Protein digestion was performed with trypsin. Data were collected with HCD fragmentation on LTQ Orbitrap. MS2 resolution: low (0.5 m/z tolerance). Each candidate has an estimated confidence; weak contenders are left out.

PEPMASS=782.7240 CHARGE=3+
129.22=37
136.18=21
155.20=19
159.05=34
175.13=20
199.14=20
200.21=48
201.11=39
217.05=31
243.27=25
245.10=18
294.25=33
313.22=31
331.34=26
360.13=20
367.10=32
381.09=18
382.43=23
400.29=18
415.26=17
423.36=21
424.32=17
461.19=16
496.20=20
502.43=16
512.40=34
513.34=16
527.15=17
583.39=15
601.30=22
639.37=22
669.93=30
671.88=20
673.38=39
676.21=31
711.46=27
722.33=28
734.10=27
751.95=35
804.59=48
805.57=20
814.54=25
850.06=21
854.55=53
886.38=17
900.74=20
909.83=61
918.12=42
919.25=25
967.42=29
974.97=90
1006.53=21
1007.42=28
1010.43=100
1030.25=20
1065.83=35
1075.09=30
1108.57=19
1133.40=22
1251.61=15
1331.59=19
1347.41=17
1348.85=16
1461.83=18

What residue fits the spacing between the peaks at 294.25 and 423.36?
The interval measures 129.11 and matches glutamate (E), residue mass 129.04.

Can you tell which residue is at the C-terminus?
That is lysine (K).

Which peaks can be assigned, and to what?
* 294.25 = y2 +FK
* 423.36 = y3 +E
* 1006.53 = y9
* 1331.59 = y12 +SHT
* 804.59 = y14++ +FE
* 918.12 = y16++ +QV
* 974.97 = y17++ +L
* 1010.43 = y18++ +A
* 200.21 = b3 +AGA
* 512.40 = b6 +QAL
* 711.46 = a8
* 129.22 = b2 or y1-H2O

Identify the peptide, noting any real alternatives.
AGAQALQVFESHTGC(cam)LGPVEFK
ID confidence: secure

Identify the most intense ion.
Peak m/z 1010.43 -> y18++: the last 18 residues (ALQVFESHTGCLGPVEFK), charge 2+.